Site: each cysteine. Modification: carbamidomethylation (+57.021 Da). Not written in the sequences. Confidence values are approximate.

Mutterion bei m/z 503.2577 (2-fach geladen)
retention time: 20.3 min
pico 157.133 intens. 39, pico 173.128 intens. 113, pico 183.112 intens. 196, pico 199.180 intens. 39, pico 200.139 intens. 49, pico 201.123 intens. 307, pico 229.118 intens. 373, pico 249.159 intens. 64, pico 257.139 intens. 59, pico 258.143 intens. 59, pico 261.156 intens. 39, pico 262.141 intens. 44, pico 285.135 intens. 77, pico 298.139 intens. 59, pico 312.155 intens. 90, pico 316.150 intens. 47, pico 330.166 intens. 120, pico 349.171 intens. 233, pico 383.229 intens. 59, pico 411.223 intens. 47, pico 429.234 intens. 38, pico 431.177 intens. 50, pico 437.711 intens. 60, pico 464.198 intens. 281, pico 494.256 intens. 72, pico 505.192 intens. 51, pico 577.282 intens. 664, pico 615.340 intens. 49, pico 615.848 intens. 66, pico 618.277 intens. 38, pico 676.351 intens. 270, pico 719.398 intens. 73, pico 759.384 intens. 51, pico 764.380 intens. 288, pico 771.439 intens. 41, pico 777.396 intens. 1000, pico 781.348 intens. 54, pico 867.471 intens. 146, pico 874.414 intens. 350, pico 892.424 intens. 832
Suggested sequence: IDTVLDSDK [very high, 99%]
Mods: none | Elemental formula: C42H72N10O18 | Monoisotopic mass: 1004.5026 Da | Precursor error: -1.7 ppm | Matched intensity: 76% | Bonds covered: 7 of 8 | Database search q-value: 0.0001 | Protein: Bile pigment transporter 1 (BPT1, P14772) | Position in protein: 1514-1522 | Precursor neutral mass: 1004.501 Da | Residues the ladder does not order: D8-K9
Fragment ions:
pico 157.133 intens. 39 "?", pico 173.128 intens. 113 "?", pico 183.112 intens. 196 "?", pico 199.180 intens. 39 "?", pico 200.139 intens. 49 "?", pico 201.123 intens. 307 "a2", pico 229.118 intens. 373 "b2", pico 249.159 intens. 64 "?", pico 257.139 intens. 59 "?", pico 258.143 intens. 59 "?", pico 261.156 intens. 39 "?", pico 262.141 intens. 44 "y2", pico 285.135 intens. 77 "?", pico 298.139 intens. 59 "internal DTV-H2O", pico 312.155 intens. 90 "b3-H2O", pico 316.150 intens. 47 "internal DTV", pico 330.166 intens. 120 "b3", pico 349.171 intens. 233 "y3", pico 383.229 intens. 59 "?", pico 411.223 intens. 47 "b4-H2O", pico 429.234 intens. 38 "b4", pico 431.177 intens. 50 "internal LDSD", pico 437.711 intens. 60 "y8-H2O^2", pico 464.198 intens. 281 "y4", pico 494.256 intens. 72 "prec-H2O^2", pico 505.192 intens. 51 "?", pico 577.282 intens. 664 "y5", pico 615.340 intens. 49 "?", pico 615.848 intens. 66 "?", pico 618.277 intens. 38 "?", pico 676.351 intens. 270 "y6", pico 719.398 intens. 73 "?", pico 759.384 intens. 51 "y7-H2O", pico 764.380 intens. 288 "?", pico 771.439 intens. 41 "?", pico 777.396 intens. 1000 "y7", pico 781.348 intens. 54 "?", pico 867.471 intens. 146 "?", pico 874.414 intens. 350 "y8-H2O", pico 892.424 intens. 832 "y8"

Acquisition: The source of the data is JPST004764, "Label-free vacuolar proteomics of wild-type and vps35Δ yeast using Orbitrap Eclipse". Derived from Saccharomyces cerevisiae. Sample conditions: strain: BY4741; material: isolated vacuoles; genotype: vps35 deletion; time: stationary phase. Enzymatic digestion was performed using trypsin. Setup: Orbitrap Eclipse, HCD.